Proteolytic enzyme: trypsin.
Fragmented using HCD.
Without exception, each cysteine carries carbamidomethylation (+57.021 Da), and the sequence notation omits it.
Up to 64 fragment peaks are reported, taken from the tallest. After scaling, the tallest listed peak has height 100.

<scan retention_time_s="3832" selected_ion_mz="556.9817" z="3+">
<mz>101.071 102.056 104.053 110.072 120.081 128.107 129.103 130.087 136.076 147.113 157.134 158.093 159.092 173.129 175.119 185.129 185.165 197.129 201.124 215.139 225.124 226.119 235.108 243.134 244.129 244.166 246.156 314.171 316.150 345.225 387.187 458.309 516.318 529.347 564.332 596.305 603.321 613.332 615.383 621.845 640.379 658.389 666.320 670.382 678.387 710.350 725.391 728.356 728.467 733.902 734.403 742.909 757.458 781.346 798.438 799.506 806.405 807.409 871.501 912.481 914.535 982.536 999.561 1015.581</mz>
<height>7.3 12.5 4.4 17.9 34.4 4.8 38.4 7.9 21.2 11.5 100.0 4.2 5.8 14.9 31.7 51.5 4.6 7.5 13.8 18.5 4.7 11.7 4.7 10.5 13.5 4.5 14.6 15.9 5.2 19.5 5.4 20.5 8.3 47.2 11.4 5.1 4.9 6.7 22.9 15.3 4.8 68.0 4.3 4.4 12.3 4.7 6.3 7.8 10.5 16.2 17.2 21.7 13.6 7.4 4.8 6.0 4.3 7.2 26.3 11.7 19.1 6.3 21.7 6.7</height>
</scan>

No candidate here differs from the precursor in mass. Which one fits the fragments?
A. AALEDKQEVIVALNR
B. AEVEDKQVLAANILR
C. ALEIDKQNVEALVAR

ALEIDKQNVEALVAR, listed as C.

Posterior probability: 99%
Peaks accounted for: {"101.071": "imm Q", "102.056": "imm E", "157.134": "a2", "158.093": "y1-NH3", "175.119": "y1", "185.129": "b2", "215.139": "internal-LE-CO", "225.124": "internal-LE-H2O", "243.134": "internal-LE", "244.129": "internal-DK", "246.156": "y2", "314.171": "b3", "345.225": "y3", "458.309": "y4", "529.347": "y5", "564.332": "y10++", "613.332": "y11-NH3++", "621.845": "y11++", "640.379": "y6-H2O", "658.389": "y6", "670.382": "b6", "678.387": "y12++", "733.902": "y13-H2O++", "734.403": "y13-H2O++ isotope", "742.909": "y13++", "757.458": "y7", "798.438": "b7", "871.501": "y8", "912.481": "b8", "982.536": "y9-NH3", "999.561": "y9"}